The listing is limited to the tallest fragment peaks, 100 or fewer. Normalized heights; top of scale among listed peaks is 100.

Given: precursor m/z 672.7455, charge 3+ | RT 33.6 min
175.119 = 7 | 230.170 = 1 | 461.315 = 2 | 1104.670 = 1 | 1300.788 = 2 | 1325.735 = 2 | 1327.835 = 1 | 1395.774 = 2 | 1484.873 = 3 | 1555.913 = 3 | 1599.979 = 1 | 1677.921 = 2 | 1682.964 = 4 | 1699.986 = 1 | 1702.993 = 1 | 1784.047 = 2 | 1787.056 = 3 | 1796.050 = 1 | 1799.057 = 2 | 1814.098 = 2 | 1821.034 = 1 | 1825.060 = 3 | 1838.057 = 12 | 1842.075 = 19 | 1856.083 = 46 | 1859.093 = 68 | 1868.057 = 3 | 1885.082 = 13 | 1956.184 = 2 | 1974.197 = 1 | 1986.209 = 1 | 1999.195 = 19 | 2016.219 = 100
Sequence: [+304.2071]-RAPSPVK[+304.2071]PASLER, 0.90
PTMs: a TMTpro tag on the N-terminus and a TMTpro tag on K7 | Elemental formula: C77[13C]14H156N22[15N]4O24 | Share of listed intensity explained: 36% | Bonds covered: 6 of 12 | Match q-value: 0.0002 | Observed mass: 2015.215 Da | Order not shown by the fragments: P3-S4, P5-V6, K7-S10, L11-E12
Marked peaks: 175.119 is y1 | 1104.670 is y7 | 1300.788 is y9 | 1484.873 is y11 | 1555.913 is y12 | 461.315 is b1 | 1599.979 is b10 | 1327.835 is b7-17 | 2016.219 is parent

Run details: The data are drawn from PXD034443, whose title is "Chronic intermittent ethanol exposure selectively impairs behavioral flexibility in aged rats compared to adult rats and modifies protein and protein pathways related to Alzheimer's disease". Taxonomy: Rattus norvegicus. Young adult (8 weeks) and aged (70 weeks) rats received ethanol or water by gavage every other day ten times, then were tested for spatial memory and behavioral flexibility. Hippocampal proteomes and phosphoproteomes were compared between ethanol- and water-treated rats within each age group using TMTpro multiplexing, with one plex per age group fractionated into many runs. Sample details: material: hippocampus; time: aged (70 weeks old at start); tmt mix: ethanol gavage and water gavage rats; fraction: 11. Cleavage enzyme: trypsin. These spectra were measured on Q Exactive HF.